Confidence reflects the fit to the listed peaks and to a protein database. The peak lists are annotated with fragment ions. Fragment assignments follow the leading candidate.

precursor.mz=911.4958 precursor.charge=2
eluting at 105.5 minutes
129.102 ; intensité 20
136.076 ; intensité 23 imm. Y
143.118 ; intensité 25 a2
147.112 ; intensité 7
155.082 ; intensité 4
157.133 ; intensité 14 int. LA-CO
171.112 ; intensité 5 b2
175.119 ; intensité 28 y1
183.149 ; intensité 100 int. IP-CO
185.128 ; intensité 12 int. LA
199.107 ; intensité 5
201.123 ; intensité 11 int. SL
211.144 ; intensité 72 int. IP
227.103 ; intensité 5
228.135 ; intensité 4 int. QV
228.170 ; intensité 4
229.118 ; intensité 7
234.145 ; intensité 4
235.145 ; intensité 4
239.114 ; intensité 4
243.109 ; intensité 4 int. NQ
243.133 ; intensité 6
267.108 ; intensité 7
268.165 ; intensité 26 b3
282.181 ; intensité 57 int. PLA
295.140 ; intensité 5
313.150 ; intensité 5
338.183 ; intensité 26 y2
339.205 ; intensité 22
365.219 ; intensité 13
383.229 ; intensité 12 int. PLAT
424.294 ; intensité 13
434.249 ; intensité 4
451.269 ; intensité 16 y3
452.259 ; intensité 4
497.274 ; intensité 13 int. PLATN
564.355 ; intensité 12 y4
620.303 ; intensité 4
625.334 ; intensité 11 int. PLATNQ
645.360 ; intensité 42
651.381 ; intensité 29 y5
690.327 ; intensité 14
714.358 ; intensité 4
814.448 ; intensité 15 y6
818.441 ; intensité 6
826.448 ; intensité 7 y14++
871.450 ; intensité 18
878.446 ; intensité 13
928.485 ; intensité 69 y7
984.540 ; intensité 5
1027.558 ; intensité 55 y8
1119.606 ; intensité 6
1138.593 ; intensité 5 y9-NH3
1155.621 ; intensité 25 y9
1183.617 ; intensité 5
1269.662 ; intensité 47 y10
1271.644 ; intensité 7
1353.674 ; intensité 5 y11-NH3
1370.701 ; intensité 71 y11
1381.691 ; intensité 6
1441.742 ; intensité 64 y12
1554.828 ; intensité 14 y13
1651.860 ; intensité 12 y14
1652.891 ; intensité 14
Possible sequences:
#1 GIPLATNQVNYSLIYR [high]
Modified residues: none | Calculated monoisotopic mass: 1820.9785 Da | Error: -0.8 ppm | Matched intensity: 76% | Cleavages seen: 14 of 15 | Neutral mass: 1820.977 Da | Residues the ladder does not order: G1-I2

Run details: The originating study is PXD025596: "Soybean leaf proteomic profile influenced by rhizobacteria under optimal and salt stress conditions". This sample is of Glycine max origin. Experimental condition: material: leaf; setting: growth chamber, vermiculite; time: 28 days after planting. The sample was digested using trypsin. For these measurements the instrument was Q Exactive HF.